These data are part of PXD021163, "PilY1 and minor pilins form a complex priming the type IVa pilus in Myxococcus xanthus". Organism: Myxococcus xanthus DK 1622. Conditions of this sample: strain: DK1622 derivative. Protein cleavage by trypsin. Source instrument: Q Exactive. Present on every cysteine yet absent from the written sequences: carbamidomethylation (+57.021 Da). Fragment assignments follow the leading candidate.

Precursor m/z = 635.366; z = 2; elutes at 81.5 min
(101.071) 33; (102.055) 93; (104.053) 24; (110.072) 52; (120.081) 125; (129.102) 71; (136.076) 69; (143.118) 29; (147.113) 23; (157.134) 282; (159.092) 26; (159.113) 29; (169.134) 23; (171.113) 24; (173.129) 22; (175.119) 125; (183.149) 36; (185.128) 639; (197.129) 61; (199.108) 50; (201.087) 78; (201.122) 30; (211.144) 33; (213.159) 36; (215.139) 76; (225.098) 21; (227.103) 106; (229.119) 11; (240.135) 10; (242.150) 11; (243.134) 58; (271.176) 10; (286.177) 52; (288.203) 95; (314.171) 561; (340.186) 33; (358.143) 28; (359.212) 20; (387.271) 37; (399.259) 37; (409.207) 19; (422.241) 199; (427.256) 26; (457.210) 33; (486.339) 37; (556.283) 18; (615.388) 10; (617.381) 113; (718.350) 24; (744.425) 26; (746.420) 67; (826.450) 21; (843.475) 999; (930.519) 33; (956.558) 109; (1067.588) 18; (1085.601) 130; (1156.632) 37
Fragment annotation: 843.475 -> y(7); 185.128 -> b(2); 314.171 -> b(3); 157.134 -> a(2); 422.241 -> y(7)++; 1085.601 -> y(9); 175.119 -> y(1); 617.381 -> y(5); 956.558 -> y(8); 227.103 -> int PE; 288.203 -> y(2); 102.055 -> imm. E; 201.087 -> int AE; 215.139 -> int EL-CO; 746.420 -> y(6); 243.134 -> int EL; 286.177 -> a(3); 199.108 -> int PE-CO; 1156.632 -> y(10); 399.259 -> a(4); 387.271 -> y(3); 486.339 -> y(4); 183.149 -> int LP-CO; 213.159 -> int VL; 340.186 -> int ELP; 211.144 -> int LP; 457.210 -> int PEMV; 358.143 -> int PEM; 427.256 -> b(4); 104.053 -> imm. M; 826.450 -> y(7)-NH3; 556.283 -> int PEMVV; 1067.588 -> y(9)-H2O; 271.176 -> y(2)-NH3
Rank 1: LAELPEMVVLR
P(correct): 0.99
Alternative assignments: nothing close
Molecular formula: C57H100N14O16S | Calculated monoisotopic mass: 1268.7162 Da | Share of listed intensity explained: 84% | Protein's organism: Myxococcus xanthus | Precursor neutral mass: 1268.717 Da